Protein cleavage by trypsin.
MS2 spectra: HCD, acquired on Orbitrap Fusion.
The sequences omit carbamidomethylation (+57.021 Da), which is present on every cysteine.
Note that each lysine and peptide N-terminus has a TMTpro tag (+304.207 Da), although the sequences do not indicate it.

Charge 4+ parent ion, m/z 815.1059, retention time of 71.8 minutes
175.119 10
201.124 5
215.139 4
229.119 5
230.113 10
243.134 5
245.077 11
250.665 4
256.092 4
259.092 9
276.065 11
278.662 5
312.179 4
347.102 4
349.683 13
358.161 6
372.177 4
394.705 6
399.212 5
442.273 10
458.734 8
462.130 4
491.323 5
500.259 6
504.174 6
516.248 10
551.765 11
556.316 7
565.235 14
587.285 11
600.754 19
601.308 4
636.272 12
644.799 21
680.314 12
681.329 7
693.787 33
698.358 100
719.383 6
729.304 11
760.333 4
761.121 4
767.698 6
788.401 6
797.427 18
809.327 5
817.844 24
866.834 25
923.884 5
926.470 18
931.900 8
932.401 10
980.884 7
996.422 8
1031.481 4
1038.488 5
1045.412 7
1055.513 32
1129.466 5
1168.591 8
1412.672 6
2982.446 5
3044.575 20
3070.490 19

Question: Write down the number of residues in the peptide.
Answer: A total of 25 residues.

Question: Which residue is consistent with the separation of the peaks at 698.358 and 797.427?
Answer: Subtraction gives 99.069, which matches the residue mass of valine (V) (99.068).

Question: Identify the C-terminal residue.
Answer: R = arginine.

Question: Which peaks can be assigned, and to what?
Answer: {"175.12": "y1 +R", "312.18": "y2 +H", "399.21": "y3 +S", "500.26": "y4 +T", "601.31": "y5 +T", "698.36": "y6 +P", "349.68": "y6 2+", "797.43": "y7 +V", "926.47": "y8 +E", "1055.51": "y9 +E", "1168.59": "y10 +I", "1412.67": "y12 +DE", "442.27": "b1 +H", "556.32": "b2 +N", "278.66": "b2 2+", "719.38": "b3 +Y", "1129.47": "b6 +S[Phospho]QD", "565.24": "b6 2+", "600.75": "b7 2+ +A", "636.27": "b8 2+ +A", "693.79": "b9 2+ +D", "729.30": "b10 2+ +A", "809.33": "b11 2+ +C", "866.83": "b12 2+ +D", "980.88": "b14 2+ +ID", "1045.41": "b15 2+ +E", "681.33": "y6-NH3", "1038.49": "y9-NH3", "788.40": "b4-H3PO4", "394.71": "b4-H3PO4 2+", "996.42": "b5-H2O", "458.73": "b5-H3PO4 2+", "1031.48": "b6-H3PO4", "516.25": "b6-H3PO4 2+", "551.77": "b7-H3PO4 2+", "587.29": "b8-H3PO4 2+", "644.80": "b9-H3PO4 2+", "680.31": "b10-H3PO4 2+", "760.33": "b11-H3PO4 2+", "817.84": "b12-H3PO4 2+", "931.90": "b14-H3PO4 2+", "201.12": "int DI-CO", "215.14": "int EI-CO", "229.12": "int DI", "243.13": "int EI", "245.08": "int DE", "259.09": "int EE", "276.07": "int CD", "347.10": "int DAC", "358.16": "int IDE", "372.18": "int EIE", "462.13": "int DACD", "504.17": "int CDID", "932.40": "b14-H3PO4 2+ isotope"}

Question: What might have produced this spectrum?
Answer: HNYS[Phospho]QDAADACDIDEIEEVPTTSHR
Assignment confidence: 0.99

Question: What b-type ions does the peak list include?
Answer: b1, b2, b3, b6, b7, b8, b9, b10, b11, b12, b14 and b15.

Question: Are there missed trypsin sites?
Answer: It has none.

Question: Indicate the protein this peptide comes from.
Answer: Neuropilin and tolloid-like protein 1 (Neto1, Q8R4I7), residues 480 to 504.

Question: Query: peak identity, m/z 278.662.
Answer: Ion b2 2+ is the peak at m/z 278.662: the first 2 residues (HN), charge 2+.